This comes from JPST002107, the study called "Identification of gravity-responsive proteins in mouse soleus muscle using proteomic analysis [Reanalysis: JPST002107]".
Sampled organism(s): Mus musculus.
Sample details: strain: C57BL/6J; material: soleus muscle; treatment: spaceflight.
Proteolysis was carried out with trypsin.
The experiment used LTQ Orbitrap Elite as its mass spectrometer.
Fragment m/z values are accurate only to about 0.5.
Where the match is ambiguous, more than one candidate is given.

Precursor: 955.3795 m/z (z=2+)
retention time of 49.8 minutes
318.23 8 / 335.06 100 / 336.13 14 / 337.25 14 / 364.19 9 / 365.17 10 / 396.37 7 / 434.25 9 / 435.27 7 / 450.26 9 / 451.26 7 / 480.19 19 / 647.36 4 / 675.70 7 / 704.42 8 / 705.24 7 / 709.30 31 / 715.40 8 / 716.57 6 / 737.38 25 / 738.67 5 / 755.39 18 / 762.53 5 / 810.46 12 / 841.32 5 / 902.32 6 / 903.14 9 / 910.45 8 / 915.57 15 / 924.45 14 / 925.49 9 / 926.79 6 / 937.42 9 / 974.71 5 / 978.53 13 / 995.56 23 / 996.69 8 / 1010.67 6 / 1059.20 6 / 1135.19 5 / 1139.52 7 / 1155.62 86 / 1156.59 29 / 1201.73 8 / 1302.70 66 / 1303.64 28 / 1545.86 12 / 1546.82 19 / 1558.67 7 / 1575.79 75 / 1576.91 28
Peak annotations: y2 +C(+57.02)R at 335.06, y3 +D at 450.26, y5 +C(+57.02)V at 709.30, y6 +T at 810.46, y7 +N at 924.45, y8 +A at 995.56, y9 +C(+57.02) at 1155.62, y10 +F at 1302.70, y12 +DK at 1545.86, b2 +(+57.02)-C(+57.02)F at 365.17, b3 +D at 480.19, b5 +KF at 755.39, b6 +C(+57.02) at 915.57, b9 +ANT at 1201.73, b12 +C(+57.02)VD at 1575.79, y2-NH3 at 318.23, y8-NH3 at 978.53, b5-H2O at 737.38, b12-NH3 at 1558.67, a2 at 337.25, y7 isotope at 925.49, y8 isotope at 996.69, y9 isotope at 1156.59, y10 isotope at 1303.64, b12 isotope at 1576.91
Putative peptide: (+57.02)-C(+57.02)FDKFC(+57.02)ANTC(+57.02)VDC(+57.02)R
P(correct): 0.75
Could also be: something else (confidence 0.25)
Observed mass: 1908.744 Da